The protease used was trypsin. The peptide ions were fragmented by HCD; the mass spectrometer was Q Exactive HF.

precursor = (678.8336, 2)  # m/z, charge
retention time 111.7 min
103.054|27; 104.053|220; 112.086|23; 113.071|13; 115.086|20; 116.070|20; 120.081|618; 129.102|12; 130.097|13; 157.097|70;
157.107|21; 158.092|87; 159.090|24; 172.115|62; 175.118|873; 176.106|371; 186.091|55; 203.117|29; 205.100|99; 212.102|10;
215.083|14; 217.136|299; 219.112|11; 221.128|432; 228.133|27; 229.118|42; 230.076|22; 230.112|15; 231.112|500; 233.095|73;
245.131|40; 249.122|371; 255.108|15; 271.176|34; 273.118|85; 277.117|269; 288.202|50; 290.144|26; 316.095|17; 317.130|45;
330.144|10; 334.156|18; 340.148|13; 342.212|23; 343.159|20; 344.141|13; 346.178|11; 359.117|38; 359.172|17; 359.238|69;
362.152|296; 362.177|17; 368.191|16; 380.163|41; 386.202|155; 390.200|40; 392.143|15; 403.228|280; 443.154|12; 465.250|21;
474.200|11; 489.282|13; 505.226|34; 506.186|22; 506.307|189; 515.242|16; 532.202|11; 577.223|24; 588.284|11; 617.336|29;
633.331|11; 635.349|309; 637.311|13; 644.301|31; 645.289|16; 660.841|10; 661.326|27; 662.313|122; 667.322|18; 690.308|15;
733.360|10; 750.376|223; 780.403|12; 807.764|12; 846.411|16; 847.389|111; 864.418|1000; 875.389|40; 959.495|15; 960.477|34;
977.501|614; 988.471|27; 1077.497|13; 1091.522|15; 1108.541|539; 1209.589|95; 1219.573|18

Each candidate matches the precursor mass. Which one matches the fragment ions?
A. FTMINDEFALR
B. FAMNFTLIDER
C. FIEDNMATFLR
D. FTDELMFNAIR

A, namely FTMINDEFALR. The matched b and y ions number 12 for A, 3 for B, 5 for C and 6 for D.

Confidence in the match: high
Fragment assignments:
| m/z | ion |
|---|---|
| 864.418 | y7 |
| 175.118 | y1 |
| 120.081 | F immonium |
| 977.501 | y8 |
| 1108.541 | y9 |
| 231.112 | b2-H2O |
| 221.128 | a2 |
| 249.122 | b2 |
| 635.349 | y5 |
| 217.136 | internal-MI-CO |
| 362.152 | b3-H2O |
| 277.117 | internal-EF |
| 750.376 | y6 |
| 104.053 | M immonium |
| 506.307 | y4 |
| 847.389 | y7-NH3 |
| 205.100 | internal-TM-CO |
| 1209.589 | y10 |
| 158.092 | y1-NH3 |
| 233.095 | internal-TM |
| 359.238 | y3 |
| 288.202 | y2 |
| 380.163 | b3 |
| 245.131 | internal-MI |
| 359.117 | internal-NDE |
| 271.176 | y2-NH3 |
| 960.477 | y8-NH3 |
| 617.336 | y5-H2O |
| 228.133 | internal-IN |
| 342.212 | y3-NH3 |
| 112.086 | R-NH3 immonium |
| 230.076 | internal-ND |
| 506.186 | internal-NDEF |
| 157.107 | y1-H2O |
| 343.159 | internal-IND |
| 359.172 | internal-MIN |
| 846.411 | y7-H2O |
| 1091.522 | y9-NH3 |
| 392.143 | internal-DEF |
| 959.495 | y8-H2O |
| 215.083 | internal-TM-H2O |
| 489.282 | y4-NH3 |
| 474.200 | internal-MIND |
| 346.178 | internal-TMI |
| 219.112 | internal-FA |